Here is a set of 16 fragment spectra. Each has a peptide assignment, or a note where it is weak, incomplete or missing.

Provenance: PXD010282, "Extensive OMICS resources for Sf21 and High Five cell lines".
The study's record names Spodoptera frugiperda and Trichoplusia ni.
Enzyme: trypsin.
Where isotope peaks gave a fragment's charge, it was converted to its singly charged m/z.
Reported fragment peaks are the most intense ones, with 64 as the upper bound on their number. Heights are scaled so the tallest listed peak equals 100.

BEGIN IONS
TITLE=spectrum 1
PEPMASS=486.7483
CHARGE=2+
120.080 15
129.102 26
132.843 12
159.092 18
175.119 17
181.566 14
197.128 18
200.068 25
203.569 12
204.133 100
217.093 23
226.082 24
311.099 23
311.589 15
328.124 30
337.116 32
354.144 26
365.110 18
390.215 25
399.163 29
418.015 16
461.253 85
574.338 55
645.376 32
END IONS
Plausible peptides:
- [Formyl]-GNQALAWGK [0.90]
Identified fragments:
204.133,y2
461.253,y4
574.338,y5
645.376,y6
328.124,b3
399.163,b4
129.102,y1-H2O
390.215,y3
200.068,b2
311.099,b3-NH3
159.092,imm W

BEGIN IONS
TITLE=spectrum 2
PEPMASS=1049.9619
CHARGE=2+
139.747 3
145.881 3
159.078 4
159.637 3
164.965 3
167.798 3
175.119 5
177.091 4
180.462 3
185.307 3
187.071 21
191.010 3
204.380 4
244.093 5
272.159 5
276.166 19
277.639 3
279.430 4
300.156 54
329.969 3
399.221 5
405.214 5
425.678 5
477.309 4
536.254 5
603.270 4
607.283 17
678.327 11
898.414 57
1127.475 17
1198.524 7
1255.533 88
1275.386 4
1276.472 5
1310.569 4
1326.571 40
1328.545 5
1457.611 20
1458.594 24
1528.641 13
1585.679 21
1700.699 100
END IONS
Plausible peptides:
- DALVN[Deamidated]GAMAGANDGYAAMETR [0.90]
Identified fragments:
1700.699,y17
1255.533,y12
898.414,y8
300.156,b3
1326.571,y13
1585.679,y16
187.071,b2
1457.611,y14
276.166,y2
1127.475,y10
607.283,y5
1528.641,y15
678.327,y6
1198.524,y11
399.221,b4
405.214,y3
175.119,y1
536.254,y4
244.093,int(N[Deamidated]GA)
272.159,a3
159.078,a2

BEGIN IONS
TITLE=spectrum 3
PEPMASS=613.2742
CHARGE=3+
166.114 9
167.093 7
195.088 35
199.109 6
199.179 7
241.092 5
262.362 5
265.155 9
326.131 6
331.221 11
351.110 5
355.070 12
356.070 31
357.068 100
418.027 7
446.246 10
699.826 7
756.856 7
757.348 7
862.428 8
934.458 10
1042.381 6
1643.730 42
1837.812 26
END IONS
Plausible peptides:
- GHMNYLQQSMSN[Deamidated]DRR [0.75]
Identified fragments:
1643.730,y13
195.088,b2
1837.812,precursor
331.221,y2
446.246,y3
166.114,y2++
167.093,a2
699.826,y11++
326.131,b3

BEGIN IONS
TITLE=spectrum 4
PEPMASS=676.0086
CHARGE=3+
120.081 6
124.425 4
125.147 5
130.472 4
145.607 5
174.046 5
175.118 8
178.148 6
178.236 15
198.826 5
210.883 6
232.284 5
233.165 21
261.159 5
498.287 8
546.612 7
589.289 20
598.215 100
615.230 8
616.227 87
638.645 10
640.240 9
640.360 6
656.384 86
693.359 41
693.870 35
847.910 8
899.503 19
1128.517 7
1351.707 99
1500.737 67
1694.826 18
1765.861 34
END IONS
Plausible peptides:
- IFAGHN[Deamidated]GLSNDKDPDRLR [0.90]
Identified fragments:
656.384,y5
1500.737,y13
693.359,y12++
1765.861,y16
233.165,a2
589.289,y16+++
899.503,y7
1694.826,y15
175.118,y1
847.910,y15++
120.081,imm F
261.159,b2

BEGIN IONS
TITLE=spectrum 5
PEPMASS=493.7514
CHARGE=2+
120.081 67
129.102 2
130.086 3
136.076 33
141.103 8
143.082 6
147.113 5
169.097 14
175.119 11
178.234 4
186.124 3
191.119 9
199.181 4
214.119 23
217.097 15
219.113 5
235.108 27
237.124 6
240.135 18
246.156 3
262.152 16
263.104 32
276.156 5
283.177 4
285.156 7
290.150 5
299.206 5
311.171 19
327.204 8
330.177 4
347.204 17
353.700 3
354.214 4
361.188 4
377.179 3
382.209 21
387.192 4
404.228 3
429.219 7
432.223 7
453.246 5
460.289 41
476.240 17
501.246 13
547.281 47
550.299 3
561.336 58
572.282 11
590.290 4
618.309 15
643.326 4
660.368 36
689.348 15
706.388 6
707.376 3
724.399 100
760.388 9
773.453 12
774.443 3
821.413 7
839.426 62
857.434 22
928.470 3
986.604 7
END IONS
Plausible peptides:
- FDYTLTAR [0.99]
Identified fragments:
724.399,y6
120.081,imm F
839.426,y7
561.336,y5
460.289,y4
136.076,imm Y
263.104,b2
235.108,a2
347.204,y3
175.119,y1
821.413,y7-H2O
706.388,y6-H2O
330.177,y3-NH3
246.156,y2
353.700,y6-H2O++
707.376,y6-NH3

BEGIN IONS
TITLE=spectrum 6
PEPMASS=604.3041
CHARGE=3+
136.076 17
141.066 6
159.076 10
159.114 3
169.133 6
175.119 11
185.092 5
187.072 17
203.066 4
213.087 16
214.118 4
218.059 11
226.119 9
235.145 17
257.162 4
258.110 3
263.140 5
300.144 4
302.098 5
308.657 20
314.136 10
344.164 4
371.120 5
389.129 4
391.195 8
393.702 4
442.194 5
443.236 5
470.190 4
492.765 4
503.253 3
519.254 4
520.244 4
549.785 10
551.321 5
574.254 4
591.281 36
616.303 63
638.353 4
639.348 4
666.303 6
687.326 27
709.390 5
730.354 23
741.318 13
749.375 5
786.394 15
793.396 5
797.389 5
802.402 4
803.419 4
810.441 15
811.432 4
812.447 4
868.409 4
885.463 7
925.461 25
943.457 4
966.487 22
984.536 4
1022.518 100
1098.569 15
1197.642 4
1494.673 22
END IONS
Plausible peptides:
- YVEQAPVPDTASYIQK via the M+2 peak [0.85]
Identified fragments:
1022.518,y9
591.281,b5
925.461,y8
136.076,imm Y
235.145,a2
810.441,y7
314.136,int(PDT)
551.321,y4
709.390,y6
263.140,b2
257.162,y2-H2O
520.244,b4
574.254,b5-NH3
638.353,y5
503.253,y9-NH3++

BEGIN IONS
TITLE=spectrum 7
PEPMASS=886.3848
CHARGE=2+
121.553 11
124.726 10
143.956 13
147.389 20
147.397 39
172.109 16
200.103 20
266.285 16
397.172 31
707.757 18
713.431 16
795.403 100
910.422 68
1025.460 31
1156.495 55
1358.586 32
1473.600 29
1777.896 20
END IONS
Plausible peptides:
- QAVDAMMDN[Deamidated]QETYVR [0.98]
Identified fragments:
795.403,y6
910.422,y7
1156.495,y9
1358.586,y11
1025.460,y8
397.172,b4-NH3
1473.600,y12
200.103,b2
172.109,a2

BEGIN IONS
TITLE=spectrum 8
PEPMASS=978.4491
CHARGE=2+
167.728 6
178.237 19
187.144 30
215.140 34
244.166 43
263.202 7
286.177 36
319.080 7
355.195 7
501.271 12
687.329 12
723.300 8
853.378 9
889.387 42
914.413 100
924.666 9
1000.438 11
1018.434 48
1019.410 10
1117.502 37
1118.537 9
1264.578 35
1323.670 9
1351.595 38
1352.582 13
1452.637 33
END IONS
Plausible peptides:
- TLAAM[Oxidation]TSFVESDGEGAEPK [0.99]
Identified fragments:
1018.434,y10
244.166,y2
889.387,y9
1351.595,y13
1117.502,y11
286.177,b3
1264.578,y12
215.140,b2
1452.637,y14
187.144,a2
687.329,y7
501.271,y5
1000.438,y10-H2O
355.195,y3-H2O

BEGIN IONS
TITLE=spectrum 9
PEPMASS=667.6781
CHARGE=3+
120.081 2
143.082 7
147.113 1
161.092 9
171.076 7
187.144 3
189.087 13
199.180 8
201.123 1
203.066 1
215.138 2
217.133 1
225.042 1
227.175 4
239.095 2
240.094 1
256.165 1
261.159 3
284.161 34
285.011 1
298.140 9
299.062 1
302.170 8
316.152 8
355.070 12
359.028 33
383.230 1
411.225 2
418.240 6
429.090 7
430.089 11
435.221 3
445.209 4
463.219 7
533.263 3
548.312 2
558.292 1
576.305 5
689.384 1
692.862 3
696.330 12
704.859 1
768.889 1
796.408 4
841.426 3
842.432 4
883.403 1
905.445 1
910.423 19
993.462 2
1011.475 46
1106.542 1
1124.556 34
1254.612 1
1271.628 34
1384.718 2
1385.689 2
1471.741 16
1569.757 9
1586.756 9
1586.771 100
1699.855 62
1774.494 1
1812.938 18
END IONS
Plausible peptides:
- STLIN[Deamidated]SLFLTDVYDRDK [0.98]
Identified fragments:
1586.771,y13
1699.855,y14
1011.475,y8
1271.628,y10
284.161,b3-H2O
1124.556,y9
910.423,y7
1812.938,y15
1471.741,y12
189.087,b2
696.330,y5
161.092,a2
1569.757,y13-NH3
298.140,int(IN[Deamidated]S-H2O)
302.170,b3
199.180,int(LI-CO)
316.152,int(IN[Deamidated]S)
171.076,b2-H2O
463.219,int(N[Deamidated]SLF)
418.240,y3
227.175,int(LI)
261.159,int(LF)
841.426,y14-H2O++
533.263,y4
187.144,int(TL-CO)
692.862,y11++
215.138,int(TL)
993.462,y8-H2O
1384.718,y11
120.081,imm F
147.113,y1
1254.612,y10-NH3
203.066,int(N[Deamidated]S)
201.123,int(SL)
1106.542,y9-H2O

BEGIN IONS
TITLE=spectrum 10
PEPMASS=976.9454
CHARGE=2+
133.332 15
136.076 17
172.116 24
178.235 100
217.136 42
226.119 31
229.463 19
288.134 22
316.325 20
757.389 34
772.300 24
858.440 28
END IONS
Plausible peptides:
- QPMDLETM[Oxidation]MTKVDMHK via the M+2 peak [0.20]
- QPM[Oxidation]DLETMMTKVDMHK via the M+2 peak [0.20]
- QPMDLETMM[Oxidation]TKVDMHK via the M+2 peak [0.10]
- QPMDLETMMTKVDM[Oxidation]HK via the M+2 peak [0.05]
The doubt is over which residue is modified.
Identified fragments (first sequence):
757.389,y6
226.119,b2
858.440,y7

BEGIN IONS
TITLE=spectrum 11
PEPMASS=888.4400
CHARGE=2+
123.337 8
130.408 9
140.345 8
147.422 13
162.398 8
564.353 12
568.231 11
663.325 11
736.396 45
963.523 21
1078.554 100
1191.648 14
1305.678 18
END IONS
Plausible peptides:
- MGGPQNIDQVGDYLLR [0.90]
Identified fragments:
1078.554,y9
736.396,y6
963.523,y8
1305.678,y11
1191.648,y10
564.353,y4

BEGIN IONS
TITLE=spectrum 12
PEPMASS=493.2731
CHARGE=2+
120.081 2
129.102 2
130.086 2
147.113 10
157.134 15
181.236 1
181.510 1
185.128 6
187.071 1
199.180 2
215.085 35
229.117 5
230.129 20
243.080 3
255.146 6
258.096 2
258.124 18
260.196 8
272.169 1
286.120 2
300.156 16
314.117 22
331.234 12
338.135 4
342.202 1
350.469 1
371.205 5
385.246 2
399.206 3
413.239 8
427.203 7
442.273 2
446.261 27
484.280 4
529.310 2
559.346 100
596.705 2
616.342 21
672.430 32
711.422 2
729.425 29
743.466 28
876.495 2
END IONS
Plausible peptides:
- C[Pyro-carbamidomethyl]VALLDALK [0.75]
Identified fragments:
559.346,y5
215.085,a2
672.430,y6
743.466,y7
446.261,y4
314.117,b3
300.156,int(LDA)
157.134,int(AL-CO)
331.234,y3
147.113,y1
260.196,y2
413.239,int(ALLD)
427.203,b4
185.128,int(AL)
229.117,int(LD)
399.206,a4
243.080,b2
129.102,y1-H2O
130.086,y1-NH3
286.120,a3
342.202,int(LLD)
187.071,int(DA)

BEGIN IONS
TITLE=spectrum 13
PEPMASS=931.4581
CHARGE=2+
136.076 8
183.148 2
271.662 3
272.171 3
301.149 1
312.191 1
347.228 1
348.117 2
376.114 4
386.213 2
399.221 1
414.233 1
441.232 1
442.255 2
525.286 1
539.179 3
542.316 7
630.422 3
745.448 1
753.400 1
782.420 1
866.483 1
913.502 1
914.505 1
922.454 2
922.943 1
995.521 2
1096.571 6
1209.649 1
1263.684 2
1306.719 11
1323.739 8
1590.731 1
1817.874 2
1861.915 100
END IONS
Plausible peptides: no confident match

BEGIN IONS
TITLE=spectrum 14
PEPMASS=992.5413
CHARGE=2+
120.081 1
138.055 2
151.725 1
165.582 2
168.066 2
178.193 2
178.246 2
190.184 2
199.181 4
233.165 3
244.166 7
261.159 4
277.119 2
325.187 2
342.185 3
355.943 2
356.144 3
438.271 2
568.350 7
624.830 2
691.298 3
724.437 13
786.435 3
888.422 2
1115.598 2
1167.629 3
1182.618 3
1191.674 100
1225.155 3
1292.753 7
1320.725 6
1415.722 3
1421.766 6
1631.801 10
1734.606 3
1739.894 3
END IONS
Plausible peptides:
- FLVTTTEPPTTAPPLIER via the M+1 peak [0.90]
Identified fragments:
1191.674,y11
724.437,y6
1421.766,y13
1320.725,y12
261.159,b2
233.165,a2
120.081,imm F

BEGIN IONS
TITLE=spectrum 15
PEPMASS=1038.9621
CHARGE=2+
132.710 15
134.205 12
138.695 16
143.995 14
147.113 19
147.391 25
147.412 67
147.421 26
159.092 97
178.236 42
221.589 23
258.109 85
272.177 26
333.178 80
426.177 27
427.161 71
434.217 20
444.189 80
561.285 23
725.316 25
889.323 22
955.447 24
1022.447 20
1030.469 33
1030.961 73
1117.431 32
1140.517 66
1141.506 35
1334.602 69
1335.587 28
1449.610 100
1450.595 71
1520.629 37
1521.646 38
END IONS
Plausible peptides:
- QEWLAN[Deamidated]GHGEYTEIDGEK [0.85]
Identified fragments:
1449.610,y13
159.092,imm W
258.109,b2
444.189,b3
333.178,y3
427.161,b3-NH3
1334.602,y12
1140.517,y10
1520.629,y14
426.177,b3-H2O
725.316,y13++
561.285,y5
147.113,y1

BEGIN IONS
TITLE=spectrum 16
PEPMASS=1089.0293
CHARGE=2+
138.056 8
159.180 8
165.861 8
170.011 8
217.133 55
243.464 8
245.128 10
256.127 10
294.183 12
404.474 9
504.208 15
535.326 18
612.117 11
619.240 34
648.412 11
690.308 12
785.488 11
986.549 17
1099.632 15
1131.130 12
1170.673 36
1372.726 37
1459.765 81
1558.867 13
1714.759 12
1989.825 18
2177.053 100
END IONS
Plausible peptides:
- PFGSDDVSSDALSNHLAGLFK [0.99]
Identified fragments:
2177.053,precursor
1459.765,y14
217.133,a2
1372.726,y13
1170.673,y11
619.240,b6
535.326,y5
986.549,y9
504.208,b5
1099.632,y10
294.183,y2
648.412,y6
245.128,b2